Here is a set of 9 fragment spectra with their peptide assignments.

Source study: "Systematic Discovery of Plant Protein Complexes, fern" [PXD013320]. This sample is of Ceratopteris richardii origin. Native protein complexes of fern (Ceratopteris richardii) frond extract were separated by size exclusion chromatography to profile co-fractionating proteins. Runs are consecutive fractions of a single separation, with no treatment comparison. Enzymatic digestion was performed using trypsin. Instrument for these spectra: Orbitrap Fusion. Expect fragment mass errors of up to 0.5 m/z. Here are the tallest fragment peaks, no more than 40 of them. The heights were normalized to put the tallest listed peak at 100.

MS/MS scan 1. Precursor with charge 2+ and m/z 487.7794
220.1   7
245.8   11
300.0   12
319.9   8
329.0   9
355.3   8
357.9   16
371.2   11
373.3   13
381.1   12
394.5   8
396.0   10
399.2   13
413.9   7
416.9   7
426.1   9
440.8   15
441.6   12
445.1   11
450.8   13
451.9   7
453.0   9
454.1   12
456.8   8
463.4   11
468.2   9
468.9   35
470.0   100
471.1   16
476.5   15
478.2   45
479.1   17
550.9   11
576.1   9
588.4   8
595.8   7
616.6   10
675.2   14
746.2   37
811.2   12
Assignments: 576.1 (y6) | 675.2 (y7) | 746.2 (y8) | 300.0 (b3) | 399.2 (b4) | 381.1 (b4-18) | 329.0 (y3-18 or y7-18^2+)
Interpretation: IDAVSAATVK
Chance of being right: 90%
Matched intensity: 18%; Measured neutral mass: 973.544 Da; Order taken from the database: I1-D2, S5-K10

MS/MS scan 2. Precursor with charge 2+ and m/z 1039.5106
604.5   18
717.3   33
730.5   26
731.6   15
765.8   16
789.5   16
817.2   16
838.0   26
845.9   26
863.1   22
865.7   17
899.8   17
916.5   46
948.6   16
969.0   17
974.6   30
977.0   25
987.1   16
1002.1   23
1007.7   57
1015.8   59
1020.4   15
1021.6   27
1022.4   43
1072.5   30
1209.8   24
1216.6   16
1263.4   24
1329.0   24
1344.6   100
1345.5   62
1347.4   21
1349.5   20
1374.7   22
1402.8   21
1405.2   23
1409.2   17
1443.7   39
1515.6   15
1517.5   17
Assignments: 730.5 (y6) | 1015.8 (y8) | 1072.5 (y9) | 1216.6 (y11) | 1344.6 (y12) | 1443.7 (y13) | 865.7 (y17^2+) | 717.3 (b8-17) | 731.6 (y6 M+1) | 1345.5 (y12 M+1)
Interpretation: M[Oxidation]NSSGAAVQGSGWVWLGLNK
Chance of being right: 90%
Matched intensity: 36%; Measured neutral mass: 2077.007 Da; Order taken from the database: M1-S3, S4-A7, G10-S11, W13-V14, W15-K20

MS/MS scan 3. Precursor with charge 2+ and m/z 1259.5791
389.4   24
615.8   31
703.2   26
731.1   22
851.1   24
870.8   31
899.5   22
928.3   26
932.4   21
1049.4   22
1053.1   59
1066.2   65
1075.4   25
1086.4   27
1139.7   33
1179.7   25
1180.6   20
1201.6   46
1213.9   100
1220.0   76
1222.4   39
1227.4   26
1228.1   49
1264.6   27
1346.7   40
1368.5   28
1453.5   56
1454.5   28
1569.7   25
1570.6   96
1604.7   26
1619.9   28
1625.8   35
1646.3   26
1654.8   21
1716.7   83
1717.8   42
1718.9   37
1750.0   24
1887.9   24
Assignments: 1066.2 (y9) | 1179.7 (y10) | 1569.7 (y13) | 1716.7 (y14) | 703.2 (b6) | 1049.4 (y9-17) | 899.5 (y15-18^2+) | 932.4 (b8-17) | 1180.6 (y10 M+1) | 1717.8 (y14 M+1)
Interpretation: LQENM[Oxidation]AVFDFQLSEEDM[Oxidation]QAIK
Chance of being right: 90%
Matched intensity: 24%; Measured neutral mass: 2517.144 Da; Order taken from the database: L1-A6, D9-Q11, S13-K21

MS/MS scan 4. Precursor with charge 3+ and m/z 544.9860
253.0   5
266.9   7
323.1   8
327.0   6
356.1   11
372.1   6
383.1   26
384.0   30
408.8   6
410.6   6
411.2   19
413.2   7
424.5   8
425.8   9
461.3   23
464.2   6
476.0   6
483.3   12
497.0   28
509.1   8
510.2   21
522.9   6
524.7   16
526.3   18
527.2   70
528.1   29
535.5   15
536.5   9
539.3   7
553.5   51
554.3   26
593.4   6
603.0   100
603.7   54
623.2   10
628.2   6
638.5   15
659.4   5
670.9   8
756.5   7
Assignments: 425.8 (y8^2+) | 497.0 (y10^2+) | 553.5 (y11^2+) | 603.0 (y12^2+) | 659.4 (y13^2+) | 411.2 (b4-18) | 510.2 (b5-18) | 623.2 (b6-18) | 461.3 (y9^2+ or b10-18^2+)
Interpretation: EADIVIAAVGVAHLVR
Chance of being right: 90%
Matched intensity: 37%; Measured neutral mass: 1631.936 Da; Order taken from the database: E1-D3, V9-R16

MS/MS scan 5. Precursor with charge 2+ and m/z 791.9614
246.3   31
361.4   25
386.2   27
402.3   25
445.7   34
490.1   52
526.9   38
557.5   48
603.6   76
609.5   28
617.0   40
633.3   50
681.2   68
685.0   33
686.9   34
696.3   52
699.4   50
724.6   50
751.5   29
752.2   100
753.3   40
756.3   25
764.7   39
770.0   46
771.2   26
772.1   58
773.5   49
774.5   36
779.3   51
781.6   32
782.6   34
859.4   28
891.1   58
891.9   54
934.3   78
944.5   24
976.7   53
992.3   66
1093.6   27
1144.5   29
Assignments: 246.3 (y2) | 361.4 (y3) | 490.1 (y4) | 1144.5 (y10) | 1093.6 (b10) | 751.5 (b7-17)
Interpretation: LILVSNQLVLEDAR
Chance of being right: 90%
Matched intensity: 11%; Measured neutral mass: 1581.908 Da; Order taken from the database: L1-V4, S5-L10, A13-R14

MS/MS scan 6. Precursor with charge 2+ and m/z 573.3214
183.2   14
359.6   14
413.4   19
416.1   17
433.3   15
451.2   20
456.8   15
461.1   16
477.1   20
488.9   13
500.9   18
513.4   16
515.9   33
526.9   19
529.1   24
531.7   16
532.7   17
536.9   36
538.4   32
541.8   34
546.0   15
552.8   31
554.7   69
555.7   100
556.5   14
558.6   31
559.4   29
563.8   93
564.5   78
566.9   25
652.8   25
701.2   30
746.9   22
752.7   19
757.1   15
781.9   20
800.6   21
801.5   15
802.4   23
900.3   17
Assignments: 701.2 (y7) | 800.6 (y8) | 558.6 (b5) | 513.4 (y5-18) | 564.5 (parent-18^2+)
Interpretation: M[Oxidation]VVVLGELGGR
Chance of being right: 90%
Matched intensity: 16%; Measured neutral mass: 1144.628 Da; Order taken from the database: M1-V3, G6-R11

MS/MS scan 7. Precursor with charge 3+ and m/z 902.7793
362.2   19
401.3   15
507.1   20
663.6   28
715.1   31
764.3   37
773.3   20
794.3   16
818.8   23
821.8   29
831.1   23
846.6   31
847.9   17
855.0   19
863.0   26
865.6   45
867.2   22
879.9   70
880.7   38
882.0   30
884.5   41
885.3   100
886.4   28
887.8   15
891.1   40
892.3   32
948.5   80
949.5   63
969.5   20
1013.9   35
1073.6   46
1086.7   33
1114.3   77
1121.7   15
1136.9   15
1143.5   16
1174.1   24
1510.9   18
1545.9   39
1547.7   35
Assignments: 362.2 (y3) | 663.6 (y6) | 948.5 (y9) | 846.6 (y16^2+) | 1086.7 (y20^2+) | 1545.9 (b15) | 773.3 (b15^2+) | 879.9 (b17^2+) | 1143.5 (y11-18) | 884.5 (b9-18) | 715.1 (b14-18^2+) | 794.3 (y15-18^2+ or y15-17^2+) | 821.8 (b16-18^2+ or b16-17^2+)
Interpretation: YGSGAVYGFLSQDTVNVGDLTVTSQK
Chance of being right: 90%
Matched intensity: 34%; Measured neutral mass: 2705.316 Da; Order taken from the database: Y1-V6, Y7-L10, S11-V15, N16-V17, G18-L20, T21-T23, S24-K26

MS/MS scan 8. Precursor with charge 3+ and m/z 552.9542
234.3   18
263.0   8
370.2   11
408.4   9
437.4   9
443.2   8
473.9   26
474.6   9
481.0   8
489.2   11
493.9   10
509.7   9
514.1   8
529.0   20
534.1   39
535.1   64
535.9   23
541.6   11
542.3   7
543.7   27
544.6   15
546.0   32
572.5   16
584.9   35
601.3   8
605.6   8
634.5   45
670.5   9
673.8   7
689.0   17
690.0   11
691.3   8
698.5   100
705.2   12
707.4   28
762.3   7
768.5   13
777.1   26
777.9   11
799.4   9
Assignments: 601.3 (y5) | 263.0 (y7^3+) | 534.1 (y10^2+) | 584.9 (y11^2+) | 634.5 (y12^2+) | 698.5 (y13^2+) | 489.2 (b4) | 529.0 (b10^2+) | 234.3 (a2)
Interpretation: NFQVTLPAANPGHYK
Chance of being right: 90%
Matched intensity: 38%; Measured neutral mass: 1655.841 Da; Order taken from the database: N1-F2, L6-A8, A9-N10, P11-K15

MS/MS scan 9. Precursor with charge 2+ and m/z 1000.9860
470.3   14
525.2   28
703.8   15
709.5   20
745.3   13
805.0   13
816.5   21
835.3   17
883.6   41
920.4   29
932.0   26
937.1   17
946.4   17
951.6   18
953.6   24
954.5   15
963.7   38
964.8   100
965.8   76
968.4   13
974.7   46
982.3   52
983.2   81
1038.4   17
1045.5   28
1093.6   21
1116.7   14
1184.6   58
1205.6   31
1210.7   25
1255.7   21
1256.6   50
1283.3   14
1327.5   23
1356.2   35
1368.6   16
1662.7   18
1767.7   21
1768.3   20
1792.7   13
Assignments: 525.2 (y4) | 745.3 (y6) | 1184.6 (y9) | 1255.7 (y10) | 964.8 (b9) | 1256.6 (b11) | 1767.7 (b15) | 946.4 (b9-18) | 965.8 (b9 M+1)
Interpretation: LFTAEIAAFYEGYYQSK
Chance of being right: 90%
Matched intensity: 33%; Measured neutral mass: 1999.957 Da; Order taken from the database: L1-A7, Y10-E11, G12-Y13, Y14-Q15, S16-K17